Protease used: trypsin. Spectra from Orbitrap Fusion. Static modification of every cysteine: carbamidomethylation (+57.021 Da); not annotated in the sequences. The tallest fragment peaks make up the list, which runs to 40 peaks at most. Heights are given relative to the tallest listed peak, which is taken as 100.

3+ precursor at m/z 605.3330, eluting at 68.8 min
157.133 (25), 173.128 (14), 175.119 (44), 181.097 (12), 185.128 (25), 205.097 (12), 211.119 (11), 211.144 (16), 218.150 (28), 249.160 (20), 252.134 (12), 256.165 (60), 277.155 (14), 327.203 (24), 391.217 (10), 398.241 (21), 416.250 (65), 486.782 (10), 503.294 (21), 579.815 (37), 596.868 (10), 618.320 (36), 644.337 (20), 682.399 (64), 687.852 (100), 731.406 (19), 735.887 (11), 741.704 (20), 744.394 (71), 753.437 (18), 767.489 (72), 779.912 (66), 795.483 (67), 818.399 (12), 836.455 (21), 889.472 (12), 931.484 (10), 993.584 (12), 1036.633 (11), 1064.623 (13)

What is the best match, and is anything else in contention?
1. AALALSEGEKEALRAER | confident

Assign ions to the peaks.
int. AL-CO 157.133
y(1) 175.119
int. AL 185.128
b(3) 256.165
b(4) 327.203
y(8)^2 486.782
y(10)^2 579.815
y(11)^2 644.337
y(12)^2 687.852
y(13)-NH3^2 735.887
y(13)^2 744.394
y(14)^2 779.912
y(15)^2 836.455

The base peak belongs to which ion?
Ion y(12)^2 is the peak at m/z 687.852: the last 12 residues (SEGEKEALRAER), charge 2+.